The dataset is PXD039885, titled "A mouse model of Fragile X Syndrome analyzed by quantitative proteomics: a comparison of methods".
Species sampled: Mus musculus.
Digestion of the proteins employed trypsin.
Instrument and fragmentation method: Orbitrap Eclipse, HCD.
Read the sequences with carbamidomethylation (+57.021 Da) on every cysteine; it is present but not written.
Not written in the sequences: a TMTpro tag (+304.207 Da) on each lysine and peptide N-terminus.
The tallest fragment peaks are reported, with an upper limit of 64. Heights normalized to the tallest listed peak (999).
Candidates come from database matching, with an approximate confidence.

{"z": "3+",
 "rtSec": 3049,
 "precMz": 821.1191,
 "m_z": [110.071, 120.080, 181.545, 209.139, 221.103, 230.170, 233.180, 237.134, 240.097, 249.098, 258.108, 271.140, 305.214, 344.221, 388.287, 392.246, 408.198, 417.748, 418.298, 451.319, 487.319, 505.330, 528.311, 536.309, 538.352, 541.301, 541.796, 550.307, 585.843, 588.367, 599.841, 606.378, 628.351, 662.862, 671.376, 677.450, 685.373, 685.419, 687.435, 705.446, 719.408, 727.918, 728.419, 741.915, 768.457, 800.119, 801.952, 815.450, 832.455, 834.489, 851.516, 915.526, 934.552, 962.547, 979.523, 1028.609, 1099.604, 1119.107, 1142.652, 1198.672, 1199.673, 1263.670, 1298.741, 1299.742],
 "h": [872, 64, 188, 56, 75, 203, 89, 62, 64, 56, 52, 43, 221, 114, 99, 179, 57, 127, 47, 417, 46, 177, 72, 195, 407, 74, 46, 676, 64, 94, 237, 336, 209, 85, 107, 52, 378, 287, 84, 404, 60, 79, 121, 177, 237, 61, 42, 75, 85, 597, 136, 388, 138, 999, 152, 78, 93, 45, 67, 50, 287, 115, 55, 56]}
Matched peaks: y1 +K = 451.319, y2 +S = 538.352, y3 +F = 685.419, y4 +M[Oxidation] = 832.455, y5 +F = 979.523, y8 +GNI = 1263.670, b1 +S = 392.246, b2 +I = 505.330, b3 +T = 606.378, b4 +V = 705.446, b5 +E = 834.489, b6 +Q = 962.547, b7 +H = 1099.604, b7²⁺ = 550.307, b8 +V = 1198.672, b8²⁺ = 599.841, b9²⁺ +G = 628.351, b10²⁺ +N = 685.373, b11²⁺ +I = 741.915, b12²⁺ +F = 815.450, y4-CH4SO = 768.457, y5-CH4SO = 915.526, y6-CH4SO = 1028.609, y7-CH4SO = 1142.652, y8-CH4SO = 1199.673, y9-CH4SO = 1298.741, b2-H2O = 487.319, b3-H2O = 588.367, b4-H2O = 687.435, b7-H2O²⁺ = 541.301, b7-NH3²⁺ = 541.796, a4 = 677.450, a6 = 934.552, int. HV-CO = 209.139, int. HV = 237.134, int. EQ-H2O = 240.097, int. EQ = 258.108, int. VGN = 271.140, int. IFM[Oxidation] = 408.198, immonium H = 110.071, immonium F = 120.080, intact tag = 305.214, y9-CH4SO M+1 = 1299.742
Candidate: SITVEQHVGNIFM[Oxidation]FSK
Confidence: very high, 99%
Competing matches: -
Modifications: oxidation on M13; Calculated mass: 2460.3332 Da; Intensity explained: 82%; Cleavages seen: 15 of 15; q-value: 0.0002; Protein match: Thioredoxin-related transmembrane protein 2 (Tmx2, Q9D710); Protein's organism: Mus musculus; Precursor neutral mass: 2460.335 Da; Residues whose order the peaks leave open: none